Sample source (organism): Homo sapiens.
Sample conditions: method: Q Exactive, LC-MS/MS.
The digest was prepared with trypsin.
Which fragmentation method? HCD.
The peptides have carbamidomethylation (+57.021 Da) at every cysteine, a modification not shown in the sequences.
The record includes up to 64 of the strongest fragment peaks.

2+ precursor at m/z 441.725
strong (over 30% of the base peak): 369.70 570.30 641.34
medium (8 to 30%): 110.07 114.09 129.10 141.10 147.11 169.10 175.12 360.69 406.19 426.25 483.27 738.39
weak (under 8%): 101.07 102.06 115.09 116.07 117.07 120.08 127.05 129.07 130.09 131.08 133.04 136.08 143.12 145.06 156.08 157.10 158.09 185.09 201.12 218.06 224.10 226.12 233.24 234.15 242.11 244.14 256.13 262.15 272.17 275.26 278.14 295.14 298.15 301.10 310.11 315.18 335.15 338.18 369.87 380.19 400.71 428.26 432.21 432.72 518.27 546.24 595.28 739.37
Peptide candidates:
1. GSPASGPGPR	99%
Modified residues: none
Molecular formula: C36H59N13O13
Bonds covered: 7 of 9
From protein: Thymidine kinase 2, mitochondrial (TK2, O00142)
Taxon: Homo sapiens
Precursor neutral mass: 881.435 Da
Residues whose order the peaks leave open: G1-S2, P7-G8
Ions assigned: 117.07: a2 | 127.05: b2-H2O | 141.10: int. PA-CO | 145.06: b2 | 157.10: int. SP-CO | 158.09: y1-NH3 | 169.10: int. PA | 175.12: y1 | 185.09: int. SP | 224.10: b3-H2O | 242.11: b3 | 256.13: int. SPA | 272.17: y2 | 295.14: b4-H2O | 360.69: y8-H2O^2 | 369.70: y8^2 | 426.25: y4 | 432.72: parent-H2O^2 | 483.27: y5 | 570.30: y6 | 641.34: y7 | 738.39: y8